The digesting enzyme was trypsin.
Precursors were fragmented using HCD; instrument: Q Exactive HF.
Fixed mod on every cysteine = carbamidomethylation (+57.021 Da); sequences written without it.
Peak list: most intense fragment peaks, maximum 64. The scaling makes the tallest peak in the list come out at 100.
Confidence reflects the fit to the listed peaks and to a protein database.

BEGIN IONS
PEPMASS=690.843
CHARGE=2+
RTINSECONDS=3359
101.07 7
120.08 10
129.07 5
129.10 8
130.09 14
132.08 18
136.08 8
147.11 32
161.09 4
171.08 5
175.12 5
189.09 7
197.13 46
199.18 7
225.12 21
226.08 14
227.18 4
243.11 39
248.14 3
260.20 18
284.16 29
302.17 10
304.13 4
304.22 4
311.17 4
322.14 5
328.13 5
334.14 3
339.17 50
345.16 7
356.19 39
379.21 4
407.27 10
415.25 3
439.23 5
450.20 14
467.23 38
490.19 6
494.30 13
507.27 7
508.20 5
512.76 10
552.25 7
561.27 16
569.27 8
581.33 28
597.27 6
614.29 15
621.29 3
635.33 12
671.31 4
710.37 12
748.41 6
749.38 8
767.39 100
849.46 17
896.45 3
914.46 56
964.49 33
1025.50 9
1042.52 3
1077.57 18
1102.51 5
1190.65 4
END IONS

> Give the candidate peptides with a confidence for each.
(pyro)-QINQFGESSFIK - 0.99

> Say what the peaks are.
767.39	y7
914.46	y8
339.17	b3
197.13	a2
356.19	int. INQ
243.11	int. NQ
467.23	b4
147.11	y1
581.33	y5
225.12	b2
260.20	y2
614.29	b5
450.20	b4-NH3
130.09	y1-NH3
494.30	y4
710.37	y6
635.33	y11 2+
407.27	y3
512.76	y9-H2O 2+
120.08	imm. F
1025.50	y9-NH3
749.38	y7-H2O
129.10	y1-H2O
101.07	imm. Q
597.27	b5-NH3
322.14	b3-NH3
439.23	a4
311.17	a3
671.31	b6
334.14	int. FGE
1042.52	y9
896.45	y8-H2O

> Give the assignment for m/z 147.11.
For m/z 147.11, the assignment is y1: the last residue (K), charge 1+.

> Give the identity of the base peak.
What appears at m/z 767.39 is y7, namely the last 7 residues (GESSFIK), charge 1+.

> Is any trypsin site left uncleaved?
No missed sites.

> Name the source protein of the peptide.
Acetolactate synthase (ilvB, P73918), residues 472 to 483.